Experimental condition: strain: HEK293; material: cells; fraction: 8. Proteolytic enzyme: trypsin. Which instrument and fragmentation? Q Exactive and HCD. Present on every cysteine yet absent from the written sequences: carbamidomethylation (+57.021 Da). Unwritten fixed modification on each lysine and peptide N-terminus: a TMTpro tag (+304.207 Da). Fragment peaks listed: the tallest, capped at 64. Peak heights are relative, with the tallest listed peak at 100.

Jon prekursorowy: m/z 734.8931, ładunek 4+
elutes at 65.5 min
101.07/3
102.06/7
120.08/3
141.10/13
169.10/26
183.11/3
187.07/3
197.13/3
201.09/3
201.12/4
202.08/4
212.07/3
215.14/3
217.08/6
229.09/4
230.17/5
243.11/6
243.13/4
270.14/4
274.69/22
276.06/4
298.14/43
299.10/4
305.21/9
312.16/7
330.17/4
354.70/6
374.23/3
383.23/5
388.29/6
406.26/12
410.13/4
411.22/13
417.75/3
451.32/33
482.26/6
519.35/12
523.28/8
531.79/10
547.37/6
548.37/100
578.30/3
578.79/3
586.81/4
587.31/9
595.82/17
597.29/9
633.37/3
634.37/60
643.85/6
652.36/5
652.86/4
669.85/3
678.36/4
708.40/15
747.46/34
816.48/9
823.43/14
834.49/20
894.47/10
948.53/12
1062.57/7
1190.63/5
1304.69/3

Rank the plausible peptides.
TLDLSNNQLSEIPAELADCPK (prob. 99%)

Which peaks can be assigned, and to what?
immonium Q at 101.07 | immonium E at 102.06 | internal PA-CO at 141.10 | internal PA at 169.10 | internal LS-H2O at 183.11 | internal AD at 187.07 | internal AE at 201.09 | internal LS at 201.12 | internal SN at 202.08 | internal EI-CO at 215.14 | internal SE at 217.08 | internal NN at 229.09 | internal NQ at 243.11 | internal EI at 243.13 | y2^2+ at 274.69 | internal DC at 276.06 | internal PAE at 298.14 | whole tag at 305.21 | internal LSE-H2O at 312.16 | internal LSE at 330.17 | y3^2+ at 354.70 | b1 at 406.26 | internal EIPA at 411.22 | y1 at 451.32 | internal PAELA at 482.26 | b2 at 519.35 | y2 at 548.37 | internal PAELAD at 597.29 | b3 at 634.37 | y3 at 708.40 | b4 at 747.46 | b5-H2O at 816.48 | y4 at 823.43 | b5 at 834.49 | y5 at 894.47 | b6 at 948.53 | b7 at 1062.57 | b8 at 1190.63 | y9 at 1304.69

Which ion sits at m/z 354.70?
The identity of the m/z 354.70 peak is y3^2+: the last 3 residues (CPK), charge 2+.

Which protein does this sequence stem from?
Leucine-rich repeat-containing protein 47 (LRRC47, Q8N1G4), residues 206 to 226.